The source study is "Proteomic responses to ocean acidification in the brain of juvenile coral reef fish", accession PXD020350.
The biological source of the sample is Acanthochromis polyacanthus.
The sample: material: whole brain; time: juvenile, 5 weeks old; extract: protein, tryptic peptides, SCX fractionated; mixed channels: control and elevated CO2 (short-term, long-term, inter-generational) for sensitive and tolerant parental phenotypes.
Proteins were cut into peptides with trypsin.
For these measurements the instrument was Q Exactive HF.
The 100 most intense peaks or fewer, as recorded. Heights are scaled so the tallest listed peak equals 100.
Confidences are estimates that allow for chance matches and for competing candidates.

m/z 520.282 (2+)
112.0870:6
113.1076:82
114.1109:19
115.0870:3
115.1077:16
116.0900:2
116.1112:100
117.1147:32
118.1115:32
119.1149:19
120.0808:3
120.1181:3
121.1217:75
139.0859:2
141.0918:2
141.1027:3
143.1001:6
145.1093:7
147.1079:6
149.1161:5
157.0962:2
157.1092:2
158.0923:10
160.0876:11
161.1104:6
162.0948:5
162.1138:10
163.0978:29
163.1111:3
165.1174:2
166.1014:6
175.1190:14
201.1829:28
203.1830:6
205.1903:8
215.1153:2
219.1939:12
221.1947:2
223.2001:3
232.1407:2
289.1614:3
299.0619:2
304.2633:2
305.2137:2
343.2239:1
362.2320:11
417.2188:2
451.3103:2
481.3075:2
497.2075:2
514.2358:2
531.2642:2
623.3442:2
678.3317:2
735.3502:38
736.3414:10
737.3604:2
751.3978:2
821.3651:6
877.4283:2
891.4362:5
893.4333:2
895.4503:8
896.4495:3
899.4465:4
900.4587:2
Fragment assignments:
- 112.0870: Imm-R-NH3
- 113.1076: reporter ion
- 114.1109: reporter ion
- 115.1077: reporter ion
- 116.1112: reporter ion
- 117.1147: reporter ion
- 118.1115: reporter ion
- 119.1149: reporter ion
- 120.1181: reporter ion
- 121.1217: reporter ion
- 157.1092: y1-H2O
- 158.0923: y1-NH3
- 175.1190: y1
- 215.1153: y2-NH3
- 232.1407: y2
- 289.1614: y3
- 305.2137: cleaved tag
- 362.2320: b1
- 417.2188: y4
- 481.3075: a2
- 514.2358: y5-NH3
- 531.2642: y5
- 623.3442: b3
- 678.3317: y6
- 751.3978: b4
Suggested sequence: (+304.21)-GFNQGGR (99%)
Formula: C37[13C]7H70N15[15N]O13 | Calculated mass: 1038.5513 Da | Bond coverage: 6 of 6 | Protein's organism: Acanthochromis polyacanthus | Observed mass: 1038.549 Da | Stretches of unproven order: none